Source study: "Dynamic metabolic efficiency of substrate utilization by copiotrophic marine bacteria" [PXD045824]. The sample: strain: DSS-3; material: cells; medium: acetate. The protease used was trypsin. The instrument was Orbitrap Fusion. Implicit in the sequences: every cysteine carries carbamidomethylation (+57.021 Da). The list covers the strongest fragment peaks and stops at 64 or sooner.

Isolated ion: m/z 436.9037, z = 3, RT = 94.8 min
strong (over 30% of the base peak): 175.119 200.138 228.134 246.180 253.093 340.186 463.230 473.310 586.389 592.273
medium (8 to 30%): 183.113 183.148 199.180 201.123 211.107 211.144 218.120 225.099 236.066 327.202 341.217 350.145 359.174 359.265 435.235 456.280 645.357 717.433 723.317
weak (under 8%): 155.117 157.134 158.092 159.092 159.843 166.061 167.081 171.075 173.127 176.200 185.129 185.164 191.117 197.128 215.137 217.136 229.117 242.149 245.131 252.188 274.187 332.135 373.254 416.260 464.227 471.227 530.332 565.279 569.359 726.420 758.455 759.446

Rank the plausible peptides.
DHPIEMLNLVK
Confidence: very strong
Runners-up: -

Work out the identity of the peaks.
183.148 (PI-CO internal), 200.138 (LN-CO internal), 211.144 (PI internal), 217.136 (ML-CO internal), 225.099 (a2), 228.134 (LN internal), 245.131 (ML internal), 246.180 (y2), 253.093 (b2), 327.202 (NLV internal), 332.135 (b3-H2O), 340.186 (PIE internal), 341.217 (LNL internal), 350.145 (b3), 359.174 (MLN internal), 359.265 (y3), 435.235 (a4), 456.280 (y4-NH3), 463.230 (b4), 471.227 (PIEM internal), 473.310 (y4), 569.359 (y5-NH3), 586.389 (y5), 592.273 (b5), 717.433 (y6), 723.317 (b6)

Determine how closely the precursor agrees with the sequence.
Theoretical m/z = 436.9042, thus error = -1.1 ppm.

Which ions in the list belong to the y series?
y2, y3, y4, y5 and y6.

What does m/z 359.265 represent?
Ion: y3. m/z: 359.265. Corresponds to the last 3 residues (LVK), charge 1+.